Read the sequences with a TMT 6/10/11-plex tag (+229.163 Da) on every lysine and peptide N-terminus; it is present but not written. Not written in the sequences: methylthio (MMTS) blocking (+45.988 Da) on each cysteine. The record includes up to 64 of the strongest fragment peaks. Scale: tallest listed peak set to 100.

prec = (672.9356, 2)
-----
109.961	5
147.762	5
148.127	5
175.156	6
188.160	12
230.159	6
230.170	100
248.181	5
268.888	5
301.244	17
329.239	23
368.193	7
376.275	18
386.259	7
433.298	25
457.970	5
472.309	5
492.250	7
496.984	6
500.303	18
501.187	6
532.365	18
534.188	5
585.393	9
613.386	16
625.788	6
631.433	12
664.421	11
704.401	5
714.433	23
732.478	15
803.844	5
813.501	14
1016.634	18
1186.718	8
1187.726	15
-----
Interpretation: VGNLTVVGK
Match confidence: 99%
Modifications: only the fixed ones | Molecular formula: C55[13C]8H111N13[15N]2O16 | Theoretical neutral mass: 1343.8542 Da | Precursor error: +1.8 ppm | Share of listed intensity explained: 74% | Cleavages seen: 8 of 8 | Protein match: Aspartate aminotransferase (GOT1, A0A5F9CJY4)
Peak assignments: {"230.170": "whole tag", "301.244": "a1+", "329.239": "b1+", "376.275": "y1+", "386.259": "b2+", "433.298": "y2+", "472.309": "a3+", "500.303": "b3+", "532.365": "y3+", "585.393": "a4+", "613.386": "b4+", "631.433": "y4+", "664.421": "parent-NH3++", "714.433": "b5+", "732.478": "y5+", "813.501": "b6+", "1016.634": "y8+"}

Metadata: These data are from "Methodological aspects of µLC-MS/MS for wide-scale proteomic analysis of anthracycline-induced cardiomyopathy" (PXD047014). Sample species: Oryctolagus cuniculus. The study tests whether microflow LC-MS/MS can replace nanoflow LC-MS/MS for deep TMT-based proteomics, applied to rabbit left ventricular myocardium from severe daunorubicin-induced cardiomyopathy. Three daunorubicin-treated and three saline control rabbits were TMT-labelled, pooled, and analysed after 1D or 2D (high-pH fractionation) separation. Sample details: strain: New Zealand White; material: left ventricular myocardium; tmt channels: daunorubicin-treated and saline control, 3 animals each. enzyme=trypsin. The mass spectrometer used was Q Exactive, with HCD as the fragmentation method.